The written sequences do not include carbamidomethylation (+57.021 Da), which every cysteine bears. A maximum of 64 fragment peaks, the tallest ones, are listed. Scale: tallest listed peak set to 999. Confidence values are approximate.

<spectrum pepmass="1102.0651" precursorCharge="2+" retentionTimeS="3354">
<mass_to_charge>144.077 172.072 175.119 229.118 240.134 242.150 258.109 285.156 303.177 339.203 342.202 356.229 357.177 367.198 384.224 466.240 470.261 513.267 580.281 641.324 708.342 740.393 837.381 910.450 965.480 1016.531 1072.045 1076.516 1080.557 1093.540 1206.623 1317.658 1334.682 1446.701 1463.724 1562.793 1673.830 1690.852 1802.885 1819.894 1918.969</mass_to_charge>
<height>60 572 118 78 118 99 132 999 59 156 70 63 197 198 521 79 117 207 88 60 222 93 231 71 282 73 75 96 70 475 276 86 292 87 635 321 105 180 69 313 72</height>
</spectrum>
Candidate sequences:
  [Carbamyl]-QLVEQVEQIQKEQNYQR, 0.99
Modified residues: carbamylation on the N-terminus
Calculated mass: 2202.1029 Da
Share of listed intensity explained: 94%
Bonds covered: 16 of 16
Source protein: Transmembrane emp24 domain-containing protein 9 (TMED9, Q9BVK6)
Position in protein: 170-186
Taxon: Homo sapiens
Peak annotations: 285.156 [b2], 1463.724 [y11], 172.072 [b1], 384.224 [b3], 1093.540 [y8], 1562.793 [y12], 1819.894 [y14], 1334.682 [y10], 965.480 [y7], 1206.623 [y9], 837.381 [y6], 708.342 [y5], 513.267 [b4], 367.198 [b3-NH3], 357.177 [internal VEQ], 1690.852 [y13], 258.109 [internal EQ], 175.119 [y1], 470.261 [internal LVEQ], 1673.830 [y13-NH3], 242.150 [internal QI], 1076.516 [y8-NH3], 740.393 [b6], 580.281 [y4], 1446.701 [y11-NH3], 1317.658 [y10-NH3], 466.240 [y3], 229.118 [internal VE], 1016.531 [y16 2+], 1918.969 [y15], 910.450 [y14 2+], 342.202 [internal LVE], 356.229 [a3], 641.324 [b5], 144.077 [a1], 303.177 [y2]

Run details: Species of origin: Homo sapiens. Sample conditions: clinical group: histologically normal; time: adult; material: natural killer cells; extract: basic reversed-phase peptide fractionation; method: basic reversed-phase fractionation, LTQ Orbitrap Elite; fraction: 14. The digestion used trypsin. Method used for fragmentation: HCD.